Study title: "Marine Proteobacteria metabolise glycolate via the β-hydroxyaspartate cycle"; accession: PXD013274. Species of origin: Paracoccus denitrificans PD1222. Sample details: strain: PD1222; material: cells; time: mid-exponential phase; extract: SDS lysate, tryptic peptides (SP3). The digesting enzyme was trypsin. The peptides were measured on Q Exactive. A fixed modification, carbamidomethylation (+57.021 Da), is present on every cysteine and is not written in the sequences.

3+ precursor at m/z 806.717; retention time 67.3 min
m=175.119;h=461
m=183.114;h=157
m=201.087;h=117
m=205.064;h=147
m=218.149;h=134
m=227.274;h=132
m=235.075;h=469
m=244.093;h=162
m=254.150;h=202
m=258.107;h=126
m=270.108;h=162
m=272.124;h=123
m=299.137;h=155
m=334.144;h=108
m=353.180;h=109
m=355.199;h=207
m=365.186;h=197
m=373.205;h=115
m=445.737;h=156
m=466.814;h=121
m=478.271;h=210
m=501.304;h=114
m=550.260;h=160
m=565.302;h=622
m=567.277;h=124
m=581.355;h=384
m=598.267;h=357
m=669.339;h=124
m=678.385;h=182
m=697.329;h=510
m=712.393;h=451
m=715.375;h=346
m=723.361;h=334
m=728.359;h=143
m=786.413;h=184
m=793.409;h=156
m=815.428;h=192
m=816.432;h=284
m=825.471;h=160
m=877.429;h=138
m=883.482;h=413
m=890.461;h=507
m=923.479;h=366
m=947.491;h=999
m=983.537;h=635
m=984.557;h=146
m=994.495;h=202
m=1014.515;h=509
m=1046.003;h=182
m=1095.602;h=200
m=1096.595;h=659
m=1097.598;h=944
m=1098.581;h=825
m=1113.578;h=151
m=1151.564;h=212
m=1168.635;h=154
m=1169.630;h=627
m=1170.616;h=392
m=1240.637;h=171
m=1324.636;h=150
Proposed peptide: VPTDHFPTVSGEGM[+15.9949]GPDLSLM[+15.9949]AK
Estimated confidence: 99%
Mods: oxidation on M14 and oxidation on M21
Formula: C104H164N26O36S2
Matched intensity: 30%
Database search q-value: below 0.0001
Species: Paracoccus denitrificans
Order taken from the database: V1-H5, P7-V9, S10-E12, A22-K23
Peaks accounted for:
y(2): 218.15
internal GEG: 244.09
internal GPD: 270.11
y(3): 365.19
y(8)++: 445.74
y(4): 478.27
y(5)-CH4SO: 501.30
b(5): 550.26
y(5): 565.30
y(11)-H2O++: 567.28
a(6): 669.34
y(6): 678.39
b(6): 697.33
y(7): 793.41
b(8)-H2O: 877.43
y(8): 890.46
y(9): 947.49
b(9): 994.50
y(11): 1151.56
b(13): 1324.64
Apparently also in the isolation window: VTATAADGTIMGLVHR/2 at m/z 806.93, with y(1) 175.12, b(4) 373.21, y(5) 581.36, y(6) 712.39, y(7) 825.47